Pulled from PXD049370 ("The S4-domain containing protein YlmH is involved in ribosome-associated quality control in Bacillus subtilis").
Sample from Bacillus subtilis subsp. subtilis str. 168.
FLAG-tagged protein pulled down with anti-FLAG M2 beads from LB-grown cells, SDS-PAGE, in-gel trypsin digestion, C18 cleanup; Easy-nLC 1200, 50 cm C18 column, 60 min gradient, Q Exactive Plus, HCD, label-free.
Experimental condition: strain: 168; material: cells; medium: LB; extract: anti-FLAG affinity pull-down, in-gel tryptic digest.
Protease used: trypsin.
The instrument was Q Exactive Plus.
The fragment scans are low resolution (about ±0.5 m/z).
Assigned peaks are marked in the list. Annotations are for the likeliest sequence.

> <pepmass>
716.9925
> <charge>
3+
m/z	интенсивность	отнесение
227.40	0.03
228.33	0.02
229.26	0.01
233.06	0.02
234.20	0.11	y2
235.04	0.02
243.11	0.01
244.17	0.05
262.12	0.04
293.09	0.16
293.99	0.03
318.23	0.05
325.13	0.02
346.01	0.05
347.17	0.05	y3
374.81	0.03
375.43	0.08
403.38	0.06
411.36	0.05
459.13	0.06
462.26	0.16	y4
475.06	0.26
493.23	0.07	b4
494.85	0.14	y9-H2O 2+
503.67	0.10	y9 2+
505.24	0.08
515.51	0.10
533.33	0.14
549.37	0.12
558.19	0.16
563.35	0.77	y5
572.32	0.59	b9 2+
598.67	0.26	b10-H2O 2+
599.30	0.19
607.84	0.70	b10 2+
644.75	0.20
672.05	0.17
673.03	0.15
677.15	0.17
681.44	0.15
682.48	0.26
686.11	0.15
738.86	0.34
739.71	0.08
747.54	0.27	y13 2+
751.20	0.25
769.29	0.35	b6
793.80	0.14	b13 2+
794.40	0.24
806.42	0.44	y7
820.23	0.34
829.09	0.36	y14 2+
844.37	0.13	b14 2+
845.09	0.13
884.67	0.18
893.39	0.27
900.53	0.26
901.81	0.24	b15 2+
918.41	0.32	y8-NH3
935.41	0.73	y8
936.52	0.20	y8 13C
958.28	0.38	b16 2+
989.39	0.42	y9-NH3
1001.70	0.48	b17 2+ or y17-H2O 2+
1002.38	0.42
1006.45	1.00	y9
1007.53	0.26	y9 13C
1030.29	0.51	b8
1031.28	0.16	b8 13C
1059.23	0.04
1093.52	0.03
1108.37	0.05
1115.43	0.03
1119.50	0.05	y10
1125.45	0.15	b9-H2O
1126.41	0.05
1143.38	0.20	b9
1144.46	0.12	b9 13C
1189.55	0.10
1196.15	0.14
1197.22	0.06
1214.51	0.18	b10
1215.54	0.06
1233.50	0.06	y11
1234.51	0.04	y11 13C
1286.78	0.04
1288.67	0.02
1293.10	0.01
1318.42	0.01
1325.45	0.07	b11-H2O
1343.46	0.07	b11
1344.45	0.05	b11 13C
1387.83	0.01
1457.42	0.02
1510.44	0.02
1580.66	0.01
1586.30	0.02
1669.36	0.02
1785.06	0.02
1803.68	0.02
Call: EAYEYIM[+15.9949]NLAENETDLSK
Match probability: 99%
Other contenders: -
PTMs: oxidation on M7 | Molecular formula: C92H141N21O36S | Intensity explained: 62% | Cleavages seen: 12 of 17 | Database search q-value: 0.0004 | Stretches of unproven order: E1-E4, N12-E13, S17-K18